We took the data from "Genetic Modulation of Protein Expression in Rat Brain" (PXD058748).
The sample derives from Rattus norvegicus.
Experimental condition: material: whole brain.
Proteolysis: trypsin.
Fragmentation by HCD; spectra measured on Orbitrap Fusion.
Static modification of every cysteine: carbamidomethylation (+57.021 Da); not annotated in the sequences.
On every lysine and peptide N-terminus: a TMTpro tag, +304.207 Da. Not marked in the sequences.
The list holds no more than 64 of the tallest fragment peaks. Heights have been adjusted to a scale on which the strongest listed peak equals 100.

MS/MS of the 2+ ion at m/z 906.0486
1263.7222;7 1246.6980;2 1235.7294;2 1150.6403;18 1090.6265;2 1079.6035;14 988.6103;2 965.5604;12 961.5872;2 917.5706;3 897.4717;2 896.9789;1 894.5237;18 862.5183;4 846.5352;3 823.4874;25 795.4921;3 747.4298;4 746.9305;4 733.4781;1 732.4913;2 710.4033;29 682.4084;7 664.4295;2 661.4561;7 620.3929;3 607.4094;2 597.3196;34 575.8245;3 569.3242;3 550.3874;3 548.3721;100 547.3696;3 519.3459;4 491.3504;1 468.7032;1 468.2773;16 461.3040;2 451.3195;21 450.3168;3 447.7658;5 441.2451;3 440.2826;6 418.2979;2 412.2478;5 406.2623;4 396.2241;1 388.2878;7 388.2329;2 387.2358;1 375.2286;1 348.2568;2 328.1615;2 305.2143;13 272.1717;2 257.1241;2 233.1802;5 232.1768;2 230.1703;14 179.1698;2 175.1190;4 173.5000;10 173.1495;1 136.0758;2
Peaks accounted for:
451.32 y1
548.37 y2
661.46 y3
732.49 y4
846.54 y5
917.57 y6
988.61 y7
468.28 b1
597.32 b2
710.40 b3
823.49 b4
894.52 b5
965.56 b6
1079.60 b7
1150.64 b8
1263.72 b9
1246.70 b9-NH3
440.28 a1
569.32 a2
682.41 a3
795.49 a4
1235.73 a9
257.12 int AAN
328.16 int AANA
396.22 int NAIP
136.08 Imm-Y
305.21 intact tag
Ranked matches:
#1 YEILAANAIPK [99%]
Monoisotopic mass: 1810.0850 Da
Precursor error: -1.3 ppm
Share of listed intensity explained: 75%
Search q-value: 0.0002